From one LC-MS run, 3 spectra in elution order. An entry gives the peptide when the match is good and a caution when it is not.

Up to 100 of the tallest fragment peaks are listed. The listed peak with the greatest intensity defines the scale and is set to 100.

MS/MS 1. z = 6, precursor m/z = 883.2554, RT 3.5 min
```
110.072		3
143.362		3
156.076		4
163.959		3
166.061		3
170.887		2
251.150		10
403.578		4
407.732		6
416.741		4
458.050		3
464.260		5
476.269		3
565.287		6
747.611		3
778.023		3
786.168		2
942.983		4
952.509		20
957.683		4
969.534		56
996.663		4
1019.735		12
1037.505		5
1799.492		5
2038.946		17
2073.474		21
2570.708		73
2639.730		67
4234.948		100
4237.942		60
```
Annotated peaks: -
Possible peptides: no reliable match

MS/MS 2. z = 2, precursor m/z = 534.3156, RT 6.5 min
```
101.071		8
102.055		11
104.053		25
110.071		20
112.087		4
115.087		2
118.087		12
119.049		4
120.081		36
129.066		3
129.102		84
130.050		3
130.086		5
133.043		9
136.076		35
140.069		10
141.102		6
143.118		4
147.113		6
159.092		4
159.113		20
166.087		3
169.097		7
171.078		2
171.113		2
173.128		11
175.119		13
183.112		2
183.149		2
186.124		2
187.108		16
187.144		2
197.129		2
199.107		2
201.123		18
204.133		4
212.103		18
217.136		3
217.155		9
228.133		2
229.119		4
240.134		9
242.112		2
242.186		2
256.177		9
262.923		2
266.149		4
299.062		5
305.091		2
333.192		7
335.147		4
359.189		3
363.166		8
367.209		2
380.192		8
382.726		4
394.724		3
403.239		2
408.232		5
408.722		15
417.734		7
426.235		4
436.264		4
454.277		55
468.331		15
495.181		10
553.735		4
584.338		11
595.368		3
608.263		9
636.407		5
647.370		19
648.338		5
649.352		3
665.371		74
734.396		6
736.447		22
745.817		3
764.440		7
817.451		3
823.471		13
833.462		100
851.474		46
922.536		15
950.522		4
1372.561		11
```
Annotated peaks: 112.087 immonium R-17, 118.087 y1, 217.155 y2, 256.177 b2, 333.192 b6^2, 382.726 b7^2, 426.235 b8^2, 436.264 b4-18, 454.277 b4, 647.370 b6-18, 665.371 b6, 736.447 a7, 764.440 b7, 833.462 b8-18, 851.474 b8
Possible peptides:
* RVPTPNVSVV (fairly confident, 90%)
Calculated monoisotopic mass: 1066.6135 Da

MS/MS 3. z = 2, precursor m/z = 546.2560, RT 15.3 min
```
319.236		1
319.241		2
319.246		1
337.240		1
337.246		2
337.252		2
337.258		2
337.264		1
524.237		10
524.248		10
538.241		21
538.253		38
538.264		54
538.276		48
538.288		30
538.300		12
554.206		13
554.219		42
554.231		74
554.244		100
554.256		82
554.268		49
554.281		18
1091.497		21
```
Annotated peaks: -
Possible peptides: no confident match

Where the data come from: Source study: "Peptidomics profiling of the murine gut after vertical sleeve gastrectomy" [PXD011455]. The sample comes from Mus musculus. Experimental condition: extract: 80% acetonitrile supernatant, HLB solid phase extraction, reduced and alkylated peptides. No enzymatic digestion preceded the measurement of these peptides. Acquisition was done on Q Exactive.